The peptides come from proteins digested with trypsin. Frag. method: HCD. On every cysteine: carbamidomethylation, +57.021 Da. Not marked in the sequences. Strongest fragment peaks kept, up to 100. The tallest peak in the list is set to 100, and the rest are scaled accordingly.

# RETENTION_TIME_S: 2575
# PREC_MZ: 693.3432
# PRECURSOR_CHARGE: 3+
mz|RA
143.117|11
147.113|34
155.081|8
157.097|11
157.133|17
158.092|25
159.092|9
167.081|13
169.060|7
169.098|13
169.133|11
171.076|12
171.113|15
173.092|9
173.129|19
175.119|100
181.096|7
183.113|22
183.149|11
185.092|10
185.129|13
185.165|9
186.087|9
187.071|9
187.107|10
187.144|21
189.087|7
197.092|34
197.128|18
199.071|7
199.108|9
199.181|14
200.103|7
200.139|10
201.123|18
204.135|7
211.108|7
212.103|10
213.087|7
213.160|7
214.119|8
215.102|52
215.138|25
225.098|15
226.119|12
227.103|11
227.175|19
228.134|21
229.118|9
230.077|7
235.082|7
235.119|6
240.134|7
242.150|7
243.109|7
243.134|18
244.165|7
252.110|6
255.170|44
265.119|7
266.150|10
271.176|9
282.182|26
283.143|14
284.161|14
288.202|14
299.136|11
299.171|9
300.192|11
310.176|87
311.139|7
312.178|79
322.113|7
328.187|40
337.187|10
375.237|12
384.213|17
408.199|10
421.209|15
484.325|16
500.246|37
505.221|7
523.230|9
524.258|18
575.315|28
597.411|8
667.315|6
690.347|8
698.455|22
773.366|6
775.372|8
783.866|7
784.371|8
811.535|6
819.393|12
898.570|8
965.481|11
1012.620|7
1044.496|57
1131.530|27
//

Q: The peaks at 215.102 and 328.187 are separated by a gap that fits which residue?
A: That is a gap of 113.085, so it matches leucine or isoleucine (L/I) (residue mass 113.084).

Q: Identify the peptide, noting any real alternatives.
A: (+42.01)-ATLIAPSNHSPQEDAESLR
Estimated probability: 0.99
Lower-ranked matches: -

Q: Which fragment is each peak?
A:
- y1-NH3, 158.092
- y1, 175.119
- a2, 187.107
- b2-H2O, 197.092
- b2, 215.102
- y2-NH3, 271.176
- internal IAP, 282.182
- y2, 288.202
- internal PSN, 299.136
- a3, 300.192
- b3-H2O, 310.176
- b3, 328.187
- y3, 375.237
- y5, 575.315
- y6, 690.347
- y14^2, 783.866
- y14^2+i, 784.371
- y7, 819.393
- y9, 1044.496
- y10, 1131.530

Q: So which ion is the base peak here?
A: The peak at m/z 175.119 belongs to y1, i.e. the last residue (R), charge 1+.